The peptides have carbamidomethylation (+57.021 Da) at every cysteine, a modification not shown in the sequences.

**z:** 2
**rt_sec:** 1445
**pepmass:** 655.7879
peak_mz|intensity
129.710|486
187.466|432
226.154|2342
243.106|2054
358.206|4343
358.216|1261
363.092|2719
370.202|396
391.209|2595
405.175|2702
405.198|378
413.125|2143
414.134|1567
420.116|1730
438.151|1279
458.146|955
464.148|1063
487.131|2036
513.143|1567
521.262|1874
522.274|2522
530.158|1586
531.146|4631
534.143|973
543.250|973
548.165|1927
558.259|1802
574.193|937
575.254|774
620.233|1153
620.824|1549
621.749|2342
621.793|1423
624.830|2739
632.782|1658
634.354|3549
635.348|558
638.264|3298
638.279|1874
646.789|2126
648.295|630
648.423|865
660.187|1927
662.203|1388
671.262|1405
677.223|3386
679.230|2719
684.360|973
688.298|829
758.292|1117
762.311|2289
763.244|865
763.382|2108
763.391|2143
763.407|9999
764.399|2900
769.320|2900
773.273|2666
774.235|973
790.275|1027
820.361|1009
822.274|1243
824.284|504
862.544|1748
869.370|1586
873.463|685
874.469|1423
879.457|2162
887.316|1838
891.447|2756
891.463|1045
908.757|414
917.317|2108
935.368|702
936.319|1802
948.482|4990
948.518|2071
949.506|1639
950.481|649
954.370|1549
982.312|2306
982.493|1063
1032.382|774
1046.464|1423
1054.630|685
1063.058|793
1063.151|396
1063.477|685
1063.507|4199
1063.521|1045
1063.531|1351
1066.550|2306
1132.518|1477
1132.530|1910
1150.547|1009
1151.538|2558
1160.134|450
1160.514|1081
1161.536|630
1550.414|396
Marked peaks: 226.154 [y2-H2O+], 358.206 [y3+], 363.092 [b3+], 420.116 [b4+], 521.262 [y4+], 530.158 [b5-H2O+], 531.146 [b5-NH3+], 634.354 [y5+], 646.789 [precursor-H2O++], 660.187 [b6-NH3+], 677.223 [b6+], 763.391 [y6+], 773.273 [b7-NH3+], 873.463 [y7-H2O+], 891.463 [y7+], 935.368 [b8-H2O+], 948.482 [y8+], 1046.464 [y9-NH3+], 1063.507 [y9+], 1132.530 [y10-H2O+], 1150.547 [y10+]
ID: CSDGQELYNPK
P(correct): 99%
PTMs: only the fixed ones
Theoretical neutral mass: 1309.5609 Da
Precursor mass error: +0.3 ppm
Intensity explained: 29%
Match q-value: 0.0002
Protein match: Uncharacterized protein (NEF87_003584, A0ABY6HXM0)
Neutral mass: 1309.561 Da
Order not fixed by the main ion series: N9-K11

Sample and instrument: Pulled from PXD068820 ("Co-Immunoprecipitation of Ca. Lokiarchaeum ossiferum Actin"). Origin (species): Candidatus Lokiarchaeum ossiferum. Sample details: material: formaldehyde-crosslinked cell lysate; treatment: anti-Lokiactin antibody pull-down; extract: immunoprecipitation, on-bead digest. The peptides result from digestion with trypsin. The instrument was timsTOF HT.